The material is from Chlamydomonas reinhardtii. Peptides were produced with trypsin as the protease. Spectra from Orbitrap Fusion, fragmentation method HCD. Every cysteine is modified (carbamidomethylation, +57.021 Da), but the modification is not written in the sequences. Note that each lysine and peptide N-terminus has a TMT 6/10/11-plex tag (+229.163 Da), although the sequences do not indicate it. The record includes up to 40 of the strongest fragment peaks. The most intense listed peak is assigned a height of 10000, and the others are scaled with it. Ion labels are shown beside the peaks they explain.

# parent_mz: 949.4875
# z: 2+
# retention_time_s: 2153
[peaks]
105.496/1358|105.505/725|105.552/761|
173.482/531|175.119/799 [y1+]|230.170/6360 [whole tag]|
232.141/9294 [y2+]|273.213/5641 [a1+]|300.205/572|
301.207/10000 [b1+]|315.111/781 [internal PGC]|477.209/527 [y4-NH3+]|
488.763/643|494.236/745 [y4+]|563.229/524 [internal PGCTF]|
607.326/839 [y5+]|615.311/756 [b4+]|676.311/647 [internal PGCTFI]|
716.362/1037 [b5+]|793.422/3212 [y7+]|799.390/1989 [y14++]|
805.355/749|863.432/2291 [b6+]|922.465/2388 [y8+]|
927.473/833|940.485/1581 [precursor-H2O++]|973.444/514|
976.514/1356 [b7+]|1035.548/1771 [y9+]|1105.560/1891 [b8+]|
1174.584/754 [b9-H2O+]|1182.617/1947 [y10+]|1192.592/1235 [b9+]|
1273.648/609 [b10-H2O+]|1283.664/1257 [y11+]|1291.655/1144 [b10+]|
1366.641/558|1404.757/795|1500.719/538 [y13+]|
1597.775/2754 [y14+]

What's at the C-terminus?
Arginine [R].

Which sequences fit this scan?
  APGCTFIESVLFDGR: 0.99

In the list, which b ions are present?
b1, b4, b5, b6, b7, b8, b9 and b10.

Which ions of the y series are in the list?
y1, y2, y4, y5, y7, y8, y9, y10, y11, y13 and y14.

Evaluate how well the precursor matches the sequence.
The computed m/z is 949.4876; the error is therefore -0.1 ppm.

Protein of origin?
Uncharacterized protein (CHLRE_10g433800v5, A0A2K3DA14), residues 491 to 505.